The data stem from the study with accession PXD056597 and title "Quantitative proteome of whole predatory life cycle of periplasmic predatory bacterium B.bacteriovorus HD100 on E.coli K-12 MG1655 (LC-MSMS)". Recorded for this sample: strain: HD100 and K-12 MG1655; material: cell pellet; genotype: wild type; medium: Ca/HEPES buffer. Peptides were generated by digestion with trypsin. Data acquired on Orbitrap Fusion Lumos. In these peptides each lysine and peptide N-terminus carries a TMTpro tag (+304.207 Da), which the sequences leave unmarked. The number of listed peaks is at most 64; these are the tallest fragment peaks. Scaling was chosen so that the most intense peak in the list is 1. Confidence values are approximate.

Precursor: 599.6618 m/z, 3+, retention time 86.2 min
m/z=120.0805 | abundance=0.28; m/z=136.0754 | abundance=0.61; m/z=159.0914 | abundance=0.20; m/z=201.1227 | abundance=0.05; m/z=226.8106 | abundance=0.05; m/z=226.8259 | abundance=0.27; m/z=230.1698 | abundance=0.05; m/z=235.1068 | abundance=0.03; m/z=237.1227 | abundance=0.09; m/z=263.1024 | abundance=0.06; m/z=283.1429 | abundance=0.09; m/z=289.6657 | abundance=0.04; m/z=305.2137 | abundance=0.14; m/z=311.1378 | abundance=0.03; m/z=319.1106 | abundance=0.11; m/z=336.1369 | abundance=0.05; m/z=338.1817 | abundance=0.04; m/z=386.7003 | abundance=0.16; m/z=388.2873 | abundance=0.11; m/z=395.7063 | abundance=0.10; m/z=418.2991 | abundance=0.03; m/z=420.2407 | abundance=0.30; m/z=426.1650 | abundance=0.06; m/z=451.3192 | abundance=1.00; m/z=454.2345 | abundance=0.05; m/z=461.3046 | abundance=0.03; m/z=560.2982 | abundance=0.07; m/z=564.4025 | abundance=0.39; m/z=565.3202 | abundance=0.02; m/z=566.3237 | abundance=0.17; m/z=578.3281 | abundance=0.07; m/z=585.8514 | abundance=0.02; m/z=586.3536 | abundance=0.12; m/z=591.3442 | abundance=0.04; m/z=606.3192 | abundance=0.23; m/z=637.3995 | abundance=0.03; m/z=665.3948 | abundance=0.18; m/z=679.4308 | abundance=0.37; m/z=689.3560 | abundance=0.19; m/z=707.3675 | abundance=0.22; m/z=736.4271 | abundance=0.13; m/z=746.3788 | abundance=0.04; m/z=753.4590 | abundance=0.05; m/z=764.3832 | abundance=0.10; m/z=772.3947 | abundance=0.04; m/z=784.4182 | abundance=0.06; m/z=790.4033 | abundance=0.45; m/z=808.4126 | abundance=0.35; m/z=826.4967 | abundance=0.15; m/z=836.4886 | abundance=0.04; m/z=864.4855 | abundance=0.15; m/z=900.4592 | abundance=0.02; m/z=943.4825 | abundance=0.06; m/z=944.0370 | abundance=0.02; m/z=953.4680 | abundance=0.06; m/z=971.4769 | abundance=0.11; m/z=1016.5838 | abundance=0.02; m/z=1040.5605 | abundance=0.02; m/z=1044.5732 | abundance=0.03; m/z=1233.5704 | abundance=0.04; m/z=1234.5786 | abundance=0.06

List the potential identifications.
* DWTTYFDIK (99%)

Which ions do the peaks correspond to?
120.0805: F immonium
136.0754: Y immonium
159.0914: W immonium
235.1068: int FD-CO
263.1024: int FD
283.1429: int YF-CO
305.2137: cleaved tag
311.1378: int YF
420.2407: b1
426.1650: int YFD
451.3192: y1
564.4025: y2
578.3281: a2
606.3192: b2
679.4308: y3
689.3560: b3-H2O
707.3675: b3
790.4033: b4-H2O
808.4126: b4
826.4967: y4
943.4825: a5
953.4680: b5-H2O
971.4769: b5
1233.5704: b7
1234.5786: b7 isotope

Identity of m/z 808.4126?
The peak at m/z 808.4126 belongs to b4, i.e. the first 4 residues (DWTT), charge 1+.

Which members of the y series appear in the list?
y1, y2, y3 and y4.

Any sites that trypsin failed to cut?
No missed sites.

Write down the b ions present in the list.
b1, b2, b3, b4, b5 and b7.